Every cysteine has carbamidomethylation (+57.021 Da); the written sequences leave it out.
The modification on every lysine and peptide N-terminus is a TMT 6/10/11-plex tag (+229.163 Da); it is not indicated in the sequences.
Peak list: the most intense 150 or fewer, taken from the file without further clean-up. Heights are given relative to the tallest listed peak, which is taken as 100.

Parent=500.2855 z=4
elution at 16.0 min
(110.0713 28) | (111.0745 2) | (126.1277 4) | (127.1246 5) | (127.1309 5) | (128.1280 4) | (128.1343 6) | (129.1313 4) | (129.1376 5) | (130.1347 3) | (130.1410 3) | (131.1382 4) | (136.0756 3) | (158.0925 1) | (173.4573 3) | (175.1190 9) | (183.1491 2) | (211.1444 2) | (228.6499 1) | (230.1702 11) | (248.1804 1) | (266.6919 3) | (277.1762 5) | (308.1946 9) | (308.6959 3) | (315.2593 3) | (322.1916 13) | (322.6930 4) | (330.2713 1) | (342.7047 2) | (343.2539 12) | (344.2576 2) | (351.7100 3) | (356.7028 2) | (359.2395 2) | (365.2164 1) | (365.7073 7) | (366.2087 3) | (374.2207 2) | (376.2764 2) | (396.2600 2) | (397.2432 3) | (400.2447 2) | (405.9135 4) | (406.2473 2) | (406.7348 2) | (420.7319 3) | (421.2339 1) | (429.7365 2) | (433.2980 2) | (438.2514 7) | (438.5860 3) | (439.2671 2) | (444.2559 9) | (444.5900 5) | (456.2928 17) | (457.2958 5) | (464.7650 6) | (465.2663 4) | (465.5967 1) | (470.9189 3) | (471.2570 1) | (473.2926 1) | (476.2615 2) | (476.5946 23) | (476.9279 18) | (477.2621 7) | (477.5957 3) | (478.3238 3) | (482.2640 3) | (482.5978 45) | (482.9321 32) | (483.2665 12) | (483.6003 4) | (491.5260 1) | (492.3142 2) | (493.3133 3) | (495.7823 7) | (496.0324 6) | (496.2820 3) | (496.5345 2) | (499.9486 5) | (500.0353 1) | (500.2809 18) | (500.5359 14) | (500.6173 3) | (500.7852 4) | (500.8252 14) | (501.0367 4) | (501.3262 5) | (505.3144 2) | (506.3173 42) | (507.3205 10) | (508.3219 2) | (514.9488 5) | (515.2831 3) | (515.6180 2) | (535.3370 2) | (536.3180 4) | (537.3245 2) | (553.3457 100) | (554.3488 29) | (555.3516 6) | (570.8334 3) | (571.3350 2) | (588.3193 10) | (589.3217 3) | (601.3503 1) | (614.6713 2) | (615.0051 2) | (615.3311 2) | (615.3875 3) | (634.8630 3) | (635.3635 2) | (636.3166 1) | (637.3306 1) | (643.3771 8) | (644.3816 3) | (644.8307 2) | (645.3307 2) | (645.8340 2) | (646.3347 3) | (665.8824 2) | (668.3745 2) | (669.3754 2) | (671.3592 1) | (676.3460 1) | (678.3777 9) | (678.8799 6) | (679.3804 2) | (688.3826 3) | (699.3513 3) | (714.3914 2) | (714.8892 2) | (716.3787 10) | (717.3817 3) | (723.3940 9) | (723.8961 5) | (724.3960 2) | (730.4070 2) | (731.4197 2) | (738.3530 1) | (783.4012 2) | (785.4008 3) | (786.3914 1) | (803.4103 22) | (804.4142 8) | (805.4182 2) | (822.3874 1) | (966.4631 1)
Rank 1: LYHSQKDDPPLAR (prob. 0.99)
Modifications: only the fixed ones | Precursor mass error: +1.4 ppm | Matched intensity: 76% | Backbone bonds with an ion: 11 of 12 | Precursor neutral mass: 1997.113 Da
Labelled peaks: 110.07 [imm. H] | 111.07 [imm. H isotope] | 126.13 [reporter ion] | 127.12 [reporter ion] | 127.13 [reporter ion] | 128.13 [reporter ion] | 128.13 [reporter ion] | 129.13 [reporter ion] | 129.14 [reporter ion] | 130.13 [reporter ion] | 130.14 [reporter ion] | 131.14 [reporter ion] | 136.08 [imm. Y] | 158.09 [y1-NH3] | 175.12 [y1] | 183.15 [internal PL-CO] | 211.14 [internal PL] | 228.65 [y4(2+)] | 230.17 [cleaved tag] | 277.18 [y5(2+)] | 308.19 [internal PPL] | 315.26 [a1] | 322.19 [b3(2+)] | 322.69 [b3(2+) isotope] | 343.25 [b1] | 344.26 [b1 isotope] | 356.70 [b4-H2O(2+)] | 359.24 [y3] | 365.71 [b4(2+)] | 366.21 [b4(2+) isotope] | 405.91 [b6(3+)] | 406.25 [b6(3+) isotope] | 420.73 [b5-H2O(2+)] | 421.23 [b5-H2O(2+) isotope] | 429.74 [b5(2+)] | 439.27 [y4-NH3] | 444.26 [b7(3+)] | 444.59 [b7(3+) isotope] | 456.29 [y4] | 457.30 [y4 isotope] | 473.29 [internal KD] | 478.32 [a2] | 482.60 [b8(3+)] | 482.93 [b8(3+) isotope] | 483.27 [b8(3+) 2nd isotope] | 483.60 [b8(3+) 3rd isotope] | 495.78 [prec-H2O(4+)] | 496.03 [prec-NH3(4+)] | 496.28 [prec-NH3(4+) isotope] | 496.53 [prec-NH3(4+) 2nd isotope] | 500.28 [prec(4+)] | 500.54 [prec(4+) isotope] | 500.79 [prec(4+) 2nd isotope] | 501.04 [prec(4+) 3rd isotope] | 506.32 [b2] | 507.32 [b2 isotope] | 508.32 [b2 2nd isotope] | 514.95 [b9(3+)] | 515.28 [b9(3+) isotope] | 515.62 [b9(3+) 2nd isotope] | 536.32 [y5-NH3] | 537.32 [y5-NH3 isotope] | 553.35 [y5] | 554.35 [y5 isotope] | 555.35 [y5 2nd isotope] | 570.83 [y8(2+)] | 571.34 [y8(2+) isotope] | 588.32 [internal KDD] | 589.32 [internal KDD isotope] | 601.35 [internal QKD] | 615.39 [a3] | 634.86 [y9(2+)] | 635.36 [y9(2+) isotope] | 643.38 [b3] | 644.38 [b3 isotope] | 665.88 [b7(2+)] | 668.37 [y6] | 669.38 [y6 isotope] | 678.38 [y10(2+)] | 678.88 [y10(2+) isotope] | 679.38 [y10(2+) 2nd isotope] | 688.38 [internal SQKD] | 714.39 [b8-H2O(2+)] | 714.89 [b8-H2O(2+) isotope] | 716.38 [internal QKDD] | 717.38 [internal QKDD isotope] | 723.39 [b8(2+)] | 723.90 [b8(2+) isotope] | 724.40 [b8(2+) 2nd isotope] | 730.41 [b4] | 783.40 [y7]

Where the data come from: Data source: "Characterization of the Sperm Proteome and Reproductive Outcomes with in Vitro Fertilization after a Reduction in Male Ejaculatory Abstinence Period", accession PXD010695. The biological source of the sample is Homo sapiens. Digestion: trypsin. Fragmentation was carried out by HCD, with Orbitrap Fusion as the instrument.